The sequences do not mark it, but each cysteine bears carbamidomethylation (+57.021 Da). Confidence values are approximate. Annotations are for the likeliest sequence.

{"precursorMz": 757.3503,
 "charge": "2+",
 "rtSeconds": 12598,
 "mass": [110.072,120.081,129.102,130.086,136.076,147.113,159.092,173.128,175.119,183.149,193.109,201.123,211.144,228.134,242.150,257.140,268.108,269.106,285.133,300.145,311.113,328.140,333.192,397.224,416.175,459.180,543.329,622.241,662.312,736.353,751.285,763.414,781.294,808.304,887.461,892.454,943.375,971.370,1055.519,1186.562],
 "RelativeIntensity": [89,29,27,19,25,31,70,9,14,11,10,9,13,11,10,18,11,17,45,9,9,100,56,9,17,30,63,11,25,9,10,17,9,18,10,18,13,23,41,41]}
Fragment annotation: b_2 328.140; immonium H 110.072; immonium W 159.092; y_4 543.329; y_2 333.192; y_9 1186.562; y_8 1055.519; y_1 147.113; b_3 459.180; immonium F 120.081; y_1-H2O 129.102; immonium Y 136.076; y_10^2 662.312; b_7 971.370; y_1-NH3 130.086; b_6 808.304; y_7 892.454; y_6 763.414; int(HM) 269.106; a_7 943.375; int(PL) 211.144; b_4 622.241; int(PL-CO) 183.149; b_5 751.285; int(PLW) 397.224; a_2 300.145
Proposed peptide: [Carbamyl]-FHMYEGYPLWK - confident, 99%
Calculated monoisotopic mass: 1512.6860 Da
Error: +0.0 ppm
Intensity explained: 81%
Precursor neutral mass: 1512.686 Da

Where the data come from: Biological source: Homo sapiens. The proteins had been digested by trypsin. Fragmentation method: HCD.